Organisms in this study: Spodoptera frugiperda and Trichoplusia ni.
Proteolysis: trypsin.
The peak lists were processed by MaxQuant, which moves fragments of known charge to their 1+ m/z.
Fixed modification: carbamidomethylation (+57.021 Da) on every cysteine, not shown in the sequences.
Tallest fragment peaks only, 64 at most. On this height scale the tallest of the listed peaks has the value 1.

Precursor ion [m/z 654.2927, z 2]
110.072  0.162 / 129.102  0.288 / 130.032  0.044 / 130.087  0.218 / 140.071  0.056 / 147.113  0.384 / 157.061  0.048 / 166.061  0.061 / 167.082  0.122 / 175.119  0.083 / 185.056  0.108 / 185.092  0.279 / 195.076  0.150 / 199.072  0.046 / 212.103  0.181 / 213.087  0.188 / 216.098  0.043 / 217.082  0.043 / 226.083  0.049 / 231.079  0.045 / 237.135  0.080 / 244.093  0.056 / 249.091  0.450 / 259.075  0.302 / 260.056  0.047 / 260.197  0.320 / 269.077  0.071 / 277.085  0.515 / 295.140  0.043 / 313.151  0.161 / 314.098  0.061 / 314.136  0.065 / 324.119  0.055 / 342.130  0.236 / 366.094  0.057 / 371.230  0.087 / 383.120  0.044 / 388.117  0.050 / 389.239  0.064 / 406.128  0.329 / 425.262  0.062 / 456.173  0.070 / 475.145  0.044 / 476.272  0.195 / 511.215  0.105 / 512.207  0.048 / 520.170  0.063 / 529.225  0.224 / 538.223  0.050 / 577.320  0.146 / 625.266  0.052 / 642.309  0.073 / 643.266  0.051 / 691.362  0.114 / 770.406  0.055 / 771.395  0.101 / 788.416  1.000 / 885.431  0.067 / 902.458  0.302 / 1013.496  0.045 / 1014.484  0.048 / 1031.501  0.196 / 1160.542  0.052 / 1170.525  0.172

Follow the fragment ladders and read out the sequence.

Precursor at m/z 654.2927 and 2+, hence neutral mass 1306.571 Da.

The y ions, taken from the C-terminus, build up from water plus a proton (19.018):
y1 147.113: +128.095 = K
y2 260.197: +113.084 = L/I
y3 389.239: +129.042 = E
y4 476.272: +87.033 = S
y5 577.320: +101.048 = T
y6 691.362: +114.042 = N
y7 788.416: +97.054 = P
y8 902.458: +114.042 = N
y9 1031.501: +129.043 = E
y10 1160.542: +129.041 = E
From the last y ion to the whole peptide (MH+): 147.04 = M(+15.99)

With a proton (1.007) as the starting point, the b ladder from the N-terminus reads:
b2 277.085: +276.078 = a gap, perhaps E + M(+15.99)
b3 406.128: +129.043 = E
b4 520.170: +114.042 = N

Matched peptide: M[Oxidation]EENPNTSEIK. Calculated mass: 1306.571 Da. These steps cannot tell L from I.

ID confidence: near certain, 99%
What each peak is: 129.102 is y1-H2O, 130.087 is y1-NH3, 147.113 is y1, 199.072 is SE-H2O internal, 212.103 is NP internal, 213.087 is b2-CH4SO, 216.098 is NT internal, 217.082 is SE internal, 226.083 is EN-H2O internal, 244.093 is EN internal, 249.091 is a2, 259.075 is b2-H2O, 260.197 is y2, 277.085 is b2, 295.140 is PNT-H2O internal, 313.151 is PNT internal, 342.130 is b3-CH4SO, 371.230 is y3-H2O, 388.117 is b3-H2O, 389.239 is y3, 406.128 is b3, 456.173 is b4-CH4SO, 476.272 is y4, 520.170 is b4, 529.225 is PNTSE internal, 577.320 is y5, 642.309 is PNTSEI internal, 691.362 is y6, 770.406 is y7-H2O, 771.395 is y7-NH3, 788.416 is y7, 885.431 is y8-NH3, 902.458 is y8, 1013.496 is y9-H2O, 1031.501 is y9, 1160.542 is y10